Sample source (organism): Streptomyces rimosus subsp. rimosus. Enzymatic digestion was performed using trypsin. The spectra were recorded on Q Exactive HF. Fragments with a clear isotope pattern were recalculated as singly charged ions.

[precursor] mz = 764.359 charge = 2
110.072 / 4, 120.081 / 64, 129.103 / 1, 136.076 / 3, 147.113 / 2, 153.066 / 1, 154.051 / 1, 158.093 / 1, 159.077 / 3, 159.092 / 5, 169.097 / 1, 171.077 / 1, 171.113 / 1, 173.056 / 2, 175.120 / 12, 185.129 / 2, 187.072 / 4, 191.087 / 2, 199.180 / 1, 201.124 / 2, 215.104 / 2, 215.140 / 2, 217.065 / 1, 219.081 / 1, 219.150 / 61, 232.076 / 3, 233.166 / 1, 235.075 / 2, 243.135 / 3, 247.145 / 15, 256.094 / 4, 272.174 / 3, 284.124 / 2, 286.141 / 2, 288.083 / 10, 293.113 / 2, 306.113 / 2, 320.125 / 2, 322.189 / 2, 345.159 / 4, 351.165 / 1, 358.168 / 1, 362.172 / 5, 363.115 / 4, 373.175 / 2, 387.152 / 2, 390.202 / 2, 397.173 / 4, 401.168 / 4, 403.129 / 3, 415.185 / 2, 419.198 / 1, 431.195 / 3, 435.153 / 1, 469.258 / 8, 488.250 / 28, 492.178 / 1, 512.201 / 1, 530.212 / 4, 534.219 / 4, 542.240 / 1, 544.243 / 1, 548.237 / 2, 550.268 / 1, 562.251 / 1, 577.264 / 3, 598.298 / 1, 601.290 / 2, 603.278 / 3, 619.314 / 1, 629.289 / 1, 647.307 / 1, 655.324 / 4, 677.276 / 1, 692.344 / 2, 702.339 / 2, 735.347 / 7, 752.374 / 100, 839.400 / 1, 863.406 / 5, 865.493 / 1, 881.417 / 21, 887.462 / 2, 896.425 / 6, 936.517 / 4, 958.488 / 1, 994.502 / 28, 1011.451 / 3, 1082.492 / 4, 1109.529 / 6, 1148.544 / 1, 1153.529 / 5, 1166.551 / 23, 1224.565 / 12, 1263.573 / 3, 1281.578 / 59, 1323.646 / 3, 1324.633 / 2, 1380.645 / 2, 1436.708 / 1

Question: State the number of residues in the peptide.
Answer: Its length is 13 residues.

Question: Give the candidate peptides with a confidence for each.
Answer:
1) FVDGDLEPGEFFR [99%]

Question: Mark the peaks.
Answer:
  120.081 immonium F
  158.093 y1-NH3+
  159.077 int GE-CO
  173.056 int DG
  175.120 y1+
  187.072 int GE
  215.104 int VD
  215.140 int LE-CO
  219.150 a2+
  243.135 int LE
  247.145 b2+
  284.124 int EPG
  286.141 int GDL
  288.083 int DGD
  322.189 y2+
  362.172 b3+
  387.152 int VDGD
  401.168 int DGDL
  415.185 int GDLE
  419.198 b4+
  431.195 int PGEF
  469.258 y3+
  534.219 b5+
  598.298 y4+
  619.314 a6+
  629.289 b6-H2O+
  647.307 b6+
  655.324 y5+
  735.347 y6-NH3+
  752.374 y6+
  863.406 y7-H2O+
  881.417 y7+
  994.502 y8+
  1109.529 y9+
  1148.544 y10-H2O+
  1166.551 y10+
  1263.573 y11-H2O+
  1281.578 y11+
  1380.645 y12+

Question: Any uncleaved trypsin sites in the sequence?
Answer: It has none.

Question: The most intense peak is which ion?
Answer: The ion observed at m/z 752.374 is y6+. It represents the last 6 residues (PGEFFR), charge 1+.